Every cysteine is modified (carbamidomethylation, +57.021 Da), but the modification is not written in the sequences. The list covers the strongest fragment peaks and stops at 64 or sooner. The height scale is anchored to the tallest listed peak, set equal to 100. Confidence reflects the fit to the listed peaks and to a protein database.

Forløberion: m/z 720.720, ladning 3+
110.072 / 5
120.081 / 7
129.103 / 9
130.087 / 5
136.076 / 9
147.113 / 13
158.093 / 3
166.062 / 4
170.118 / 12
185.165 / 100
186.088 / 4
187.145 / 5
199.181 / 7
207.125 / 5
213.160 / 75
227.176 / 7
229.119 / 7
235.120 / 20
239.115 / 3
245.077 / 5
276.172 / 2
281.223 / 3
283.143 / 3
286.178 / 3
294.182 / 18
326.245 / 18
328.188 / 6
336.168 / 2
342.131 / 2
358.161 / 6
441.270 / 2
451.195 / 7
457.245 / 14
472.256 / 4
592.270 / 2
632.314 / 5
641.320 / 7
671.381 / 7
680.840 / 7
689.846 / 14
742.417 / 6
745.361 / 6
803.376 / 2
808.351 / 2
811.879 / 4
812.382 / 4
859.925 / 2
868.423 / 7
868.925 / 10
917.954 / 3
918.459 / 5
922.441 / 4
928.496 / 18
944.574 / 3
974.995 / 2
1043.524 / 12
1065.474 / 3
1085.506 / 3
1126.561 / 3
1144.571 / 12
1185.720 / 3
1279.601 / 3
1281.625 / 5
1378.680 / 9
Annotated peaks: {"a2": 185.165, "b2": 213.160, "int PH": 235.120, "b3": 326.245, "y6": 928.496, "y2": 294.182, "y3": 457.245, "y10^2+": 689.846, "y1": 147.113, "y8": 1144.571, "y7": 1043.524, "y13^2+ isotope": 868.925, "y1-H2O": 129.103, "imm Y": 136.076, "y10": 1378.680, "imm F": 120.081, "int LL": 227.176, "y4": 671.381, "y9^2+": 641.320, "int LL-CO": 199.181, "int ID": 229.119, "y10-H2O^2+": 680.840, "int PHTD": 451.195, "y13^2+": 868.423, "y5": 742.417, "int VID": 328.188, "y11-H2O^2+": 745.361, "int IDE": 358.161, "y1-NH3": 130.087, "y9-H2O^2+": 632.314, "y9": 1281.625, "int PH-CO": 207.125, "imm H": 110.072, "y14^2+ isotope": 918.459, "int DE": 245.077, "y12^2+ isotope": 812.382, "y12^2+": 811.879, "int WAK[hydroxyisobutyryl]": 472.256, "y14^2+": 917.954, "int HT": 239.115, "int AK[hydroxyisobutyryl]": 286.178, "y8-H2O": 1126.561, "y2-H2O": 276.172, "int PHT": 336.168, "int DEP": 342.131, "int LVID": 441.270}
Ranking:
* VLLVIDEPHTDWAK[hydroxyisobutyryl]YFK | 90%
Modifications: hydroxyisobutyrylation on K14; Chemical formula: C104H154N22O28; Calculated mass: 2159.1303 Da; From protein: Synapsin-1 (Syn1, O88935); Residues: 115-131; Organism: Mus musculus; Precursor neutral mass: 2159.138 Da

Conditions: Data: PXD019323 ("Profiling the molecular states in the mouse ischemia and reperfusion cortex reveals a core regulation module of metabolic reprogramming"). The sample was taken from Mus musculus. Proteolysis was carried out with trypsin. The measurements used Q Exactive Plus as the mass spectrometer and HCD for fragmentation.